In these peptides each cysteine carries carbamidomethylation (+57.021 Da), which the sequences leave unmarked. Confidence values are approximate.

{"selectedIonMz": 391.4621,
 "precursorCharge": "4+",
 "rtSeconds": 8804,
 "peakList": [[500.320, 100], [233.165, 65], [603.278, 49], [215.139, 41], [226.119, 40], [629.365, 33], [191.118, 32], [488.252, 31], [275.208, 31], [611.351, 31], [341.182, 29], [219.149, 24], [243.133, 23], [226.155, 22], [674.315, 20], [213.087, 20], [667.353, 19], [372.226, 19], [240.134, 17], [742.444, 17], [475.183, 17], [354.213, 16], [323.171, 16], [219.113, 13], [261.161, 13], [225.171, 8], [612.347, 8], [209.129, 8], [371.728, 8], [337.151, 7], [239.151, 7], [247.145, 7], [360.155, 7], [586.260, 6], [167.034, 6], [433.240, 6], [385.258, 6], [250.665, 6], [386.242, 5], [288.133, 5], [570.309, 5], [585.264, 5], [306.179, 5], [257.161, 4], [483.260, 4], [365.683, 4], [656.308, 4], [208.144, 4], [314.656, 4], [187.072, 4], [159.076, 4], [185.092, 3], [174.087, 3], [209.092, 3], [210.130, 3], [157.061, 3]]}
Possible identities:
1) KPDFDAFIEPQKK (0.99)
Modifications: none | Theoretical neutral mass: 1561.8140 Da | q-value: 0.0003
Annotated peaks:
- int(DA-CO), 159.076
- int(PD-CO), 185.092
- int(DA), 187.072
- int(AF-CO), 191.118
- b2-H2O+, 208.144
- b2-NH3+, 209.129
- int(PD), 213.087
- int(IE-CO), 215.139
- int(AF), 219.113
- int(PQ), 226.119
- b2+, 226.155
- int(FI-CO), 233.165
- int(IE), 243.133
- y4++, 250.665
- int(QK), 257.161
- int(FI), 261.161
- y2+, 275.208
- y5-H2O++, 306.179
- b3-H2O+, 323.171
- b3+, 341.182
- int(PQK), 354.213
- int(PDF), 360.155
- y6++, 371.728
- y3-H2O+, 385.258
- y3-NH3+, 386.242
- int(PDFD), 475.183
- int(EPQK), 483.260
- b4+, 488.252
- y4+, 500.320
- b5-H2O+, 585.264
- b5-NH3+, 586.260
- b5+, 603.278
- y5-H2O+, 611.351
- y5+, 629.365
- b6-H2O+, 656.308
- b6+, 674.315
- y6+, 742.444

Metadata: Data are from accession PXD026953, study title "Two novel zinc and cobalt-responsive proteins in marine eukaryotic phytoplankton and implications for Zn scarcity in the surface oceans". Log-phase biomass pooled from duplicate cultures; SDS/HEPES lysis, DTT/iodoacetamide, magnetic bead (SP3-like) cleanup, overnight trypsin digestion; reverse-phase LC-MS/MS on a Q Exactive, technical triplicate injections, spectral counting. Sample details: organism: Thalassiosira pseudonana; strain: CCMP1335; material: whole cells; treatment: cobalt added (no zinc); time: log phase; medium: EDTA-buffered trace metal seawater medium. The protease used was trypsin. Analysis was carried out on Q Exactive.